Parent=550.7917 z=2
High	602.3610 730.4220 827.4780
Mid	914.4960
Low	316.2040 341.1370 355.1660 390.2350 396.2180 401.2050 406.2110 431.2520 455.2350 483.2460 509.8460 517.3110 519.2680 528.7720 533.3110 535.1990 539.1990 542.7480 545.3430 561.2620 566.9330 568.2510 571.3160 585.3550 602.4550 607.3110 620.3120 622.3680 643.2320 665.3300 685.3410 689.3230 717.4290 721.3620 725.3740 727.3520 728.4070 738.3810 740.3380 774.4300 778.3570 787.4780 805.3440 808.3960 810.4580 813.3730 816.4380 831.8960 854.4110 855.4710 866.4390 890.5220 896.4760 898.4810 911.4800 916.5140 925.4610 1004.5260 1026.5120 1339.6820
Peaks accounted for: y5 545.3430; y6 602.3610; y7 730.4220; y8 827.4780; y9 914.4960; b8 813.3730; y8-17 810.4580
Assignment: WSPQGIGSLR, probability 99%
PTMs: none; Calculated monoisotopic mass: 1099.5774 Da; Explained intensity: 47%; Backbone bonds with an ion: 6 of 9; Protein match: Beta/gamma crystallin domain-containing protein 2 (CRYBG2, Q8N1P7); Protein's organism: Homo sapiens; Order not fixed by the main ion series: I6-S8, L9-R10

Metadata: Sample origin: Homo sapiens. Biopsies lysed in HEN buffer with NBF-Cl; persulfidated proteins enriched (dimedone-based switch) or total proteome after methanol/chloroform precipitation; trypsin digestion, HLB desalting; nanoLC C18 gradient, timsTOF Pro 2 PASEF DDA; PEAKS Online. Proteolytic enzyme: trypsin. The mass spectrometer used for acquisition was timsTOF Pro 2.